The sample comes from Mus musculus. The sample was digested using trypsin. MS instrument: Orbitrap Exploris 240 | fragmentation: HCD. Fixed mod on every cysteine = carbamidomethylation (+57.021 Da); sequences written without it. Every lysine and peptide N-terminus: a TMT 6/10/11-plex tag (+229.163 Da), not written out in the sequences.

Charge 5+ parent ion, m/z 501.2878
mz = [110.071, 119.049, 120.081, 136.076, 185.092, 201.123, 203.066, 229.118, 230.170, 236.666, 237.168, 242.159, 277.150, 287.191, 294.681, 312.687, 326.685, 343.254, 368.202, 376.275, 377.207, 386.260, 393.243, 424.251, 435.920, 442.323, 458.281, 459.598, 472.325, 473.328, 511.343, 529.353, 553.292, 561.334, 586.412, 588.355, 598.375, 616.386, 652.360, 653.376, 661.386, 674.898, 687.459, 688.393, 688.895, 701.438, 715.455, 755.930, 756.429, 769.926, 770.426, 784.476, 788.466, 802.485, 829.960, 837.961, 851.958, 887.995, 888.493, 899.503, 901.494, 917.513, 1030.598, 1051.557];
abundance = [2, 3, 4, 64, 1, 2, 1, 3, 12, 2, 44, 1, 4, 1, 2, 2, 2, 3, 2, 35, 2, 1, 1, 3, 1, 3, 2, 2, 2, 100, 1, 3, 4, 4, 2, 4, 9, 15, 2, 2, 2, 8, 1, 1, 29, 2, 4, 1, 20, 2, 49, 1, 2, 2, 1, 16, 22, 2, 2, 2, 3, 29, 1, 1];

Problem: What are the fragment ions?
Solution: 376.275 is y1+ | 473.328 is y2+ | 237.168 is y2++ | 588.355 is y3+ | 294.681 is y3++ | 701.438 is y4+ | 287.191 is b1+ | 424.251 is b2+ | 553.292 is b3+ | 277.150 is b3++ | 652.360 is b4+ | 326.685 is b4++ | 377.207 is b5++ | 561.334 is b8++ | 653.376 is b10++ | 435.920 is b10+++ | 688.895 is b11++ | 459.598 is b11+++ | 770.426 is b12++ | 851.958 is b13++ | 901.494 is b14++ | 917.513 is y14-NH3++ | 368.202 is b5-H2O++ | 185.092 is PS internal | 201.123 is VT internal | 229.118 is EV internal | 110.071 is immonium H | 136.076 is immonium Y | 230.170 is whole tag

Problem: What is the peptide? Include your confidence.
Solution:
* GHEVTVLRPSAYYVLDPK, probability 99%
Probably mixed in: LVSSVSDLPK, charge 3, m/z 501.64; its peaks: 442.323 is b2+ | 529.353 is b3+ | 586.412 is y3+ | 616.386 is b4+ | 715.455 is b5+ | 788.466 is y5+ | 802.485 is b6+ | 1030.598 is b8+